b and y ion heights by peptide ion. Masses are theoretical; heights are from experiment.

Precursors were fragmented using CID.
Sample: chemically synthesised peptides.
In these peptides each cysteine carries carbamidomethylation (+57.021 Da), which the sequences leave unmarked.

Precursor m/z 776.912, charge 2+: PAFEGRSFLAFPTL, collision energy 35
233.150	2	y(2)
330.202	40	y(3)
373.185	2	b(7)^2+
445.208	1	b(4)
477.271	24	y(4)
503.261	2	b(9)^2+
538.780	3	b(10)^2+
548.308	3	y(5)
554.811	1	y(10)^2+
612.314	10	b(11)^2+
619.332	2	y(11)^2+
658.331	3	b(6)
660.840	7	b(12)^2+
661.392	7	y(6)
692.867	4	y(12)^2+
711.364	22	b(13)^2+
728.385	2	y(13)^2+
745.363	9	b(7)
892.431	6	b(8)
895.492	1	y(8)
1005.515	21	b(9)
1051.594	1	y(9)
1076.552	46	b(10)
1108.615	3	y(10)
1223.621	100	b(11)
1237.658	1	y(11)
1384.726	1	y(12)

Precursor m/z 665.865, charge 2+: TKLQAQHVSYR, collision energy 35
230.150	12	b(2)
331.174	1	y(5)^2+
335.698	2	b(6)^2+
338.182	8	y(2)
343.234	16	b(3)
425.214	56	y(3)
430.722	5	y(7)^2+
453.761	5	b(8)^2+
471.293	5	b(4)
494.752	5	y(8)^2+
497.277	1	b(9)^2+
524.283	40	y(4)
542.330	11	b(5)
551.294	88	y(9)^2+
578.809	20	b(10)^2+
615.341	19	y(10)^2+
661.342	23	y(5)
789.400	59	y(6)
807.447	21	b(7)
860.437	100	y(7)
906.516	43	b(8)
988.496	81	y(8)
993.548	8	b(9)
1101.580	73	y(9)
1156.611	9	b(10)

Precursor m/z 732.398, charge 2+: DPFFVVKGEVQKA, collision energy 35
360.155	4	b(3)
479.290	1	y(9)^2+
507.224	5	b(4)
552.824	2	y(10)^2+
559.798	1	b(10)^2+
606.292	8	b(5)
626.358	7	y(11)^2+
674.885	100	y(12)^2+
687.874	2	b(12)^2+
705.361	1	b(6)
858.504	5	y(8)
957.573	4	y(9)
1019.520	4	b(9)
1104.641	2	y(10)